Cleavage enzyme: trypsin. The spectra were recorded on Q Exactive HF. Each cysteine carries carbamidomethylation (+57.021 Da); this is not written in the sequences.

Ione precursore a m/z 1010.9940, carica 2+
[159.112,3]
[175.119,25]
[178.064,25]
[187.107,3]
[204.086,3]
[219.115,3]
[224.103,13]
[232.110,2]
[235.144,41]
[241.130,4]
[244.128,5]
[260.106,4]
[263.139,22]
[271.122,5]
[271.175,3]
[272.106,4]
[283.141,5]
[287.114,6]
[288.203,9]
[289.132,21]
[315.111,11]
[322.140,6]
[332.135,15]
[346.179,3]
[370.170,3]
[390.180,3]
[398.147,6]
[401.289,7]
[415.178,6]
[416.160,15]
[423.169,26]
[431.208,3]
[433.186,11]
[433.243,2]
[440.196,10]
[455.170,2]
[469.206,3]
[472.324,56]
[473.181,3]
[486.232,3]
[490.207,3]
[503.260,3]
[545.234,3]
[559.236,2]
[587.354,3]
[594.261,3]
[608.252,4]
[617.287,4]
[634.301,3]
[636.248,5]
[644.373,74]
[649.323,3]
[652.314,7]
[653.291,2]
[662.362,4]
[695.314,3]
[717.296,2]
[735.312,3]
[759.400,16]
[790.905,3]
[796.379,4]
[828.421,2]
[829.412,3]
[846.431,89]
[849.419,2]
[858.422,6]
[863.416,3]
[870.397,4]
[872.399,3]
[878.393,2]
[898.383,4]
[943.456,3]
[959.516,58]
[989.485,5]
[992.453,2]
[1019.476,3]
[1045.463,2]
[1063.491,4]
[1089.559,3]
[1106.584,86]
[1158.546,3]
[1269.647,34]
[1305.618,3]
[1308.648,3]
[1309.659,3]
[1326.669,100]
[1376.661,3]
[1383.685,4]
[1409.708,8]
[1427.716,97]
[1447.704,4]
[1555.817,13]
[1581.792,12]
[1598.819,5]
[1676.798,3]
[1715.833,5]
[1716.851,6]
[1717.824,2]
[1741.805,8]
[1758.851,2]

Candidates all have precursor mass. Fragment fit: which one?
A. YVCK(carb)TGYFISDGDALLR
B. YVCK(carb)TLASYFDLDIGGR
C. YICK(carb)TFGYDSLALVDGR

Best fit: A
The matched b and y ions number 18 for A, 9 for B and 1 for C.

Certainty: 90%
Fragment annotation: y1 = 175.12, VC-CO internal = 232.11, a2 = 235.14, VC internal = 260.11, b2 = 263.14, y2-NH3 = 271.18, y2 = 288.20, TGY internal = 322.14, y3 = 401.29, CK(carb)T-H2O internal = 415.18, b3 = 423.17, VCK(carb) internal = 431.21, CK(carb)T internal = 433.19, TGYF internal = 469.21, y4 = 472.32, CK(carb)TG internal = 490.21, y5 = 587.35, y6 = 644.37, b5 = 695.31, b6-NH3 = 735.31, y7 = 759.40, y14-H2O²⁺ = 790.91, y8-H2O = 828.42, y8-NH3 = 829.41, y8 = 846.43, b7-NH3 = 898.38, y9 = 959.52, y10-NH3 = 1089.56, y10 = 1106.58, y11 = 1269.65, y12-H2O = 1308.65, y12-H2O+i = 1309.66, y12 = 1326.67, y13-H2O = 1409.71, y13 = 1427.72, y14-NH3 = 1581.79, y14 = 1598.82, y15 = 1758.85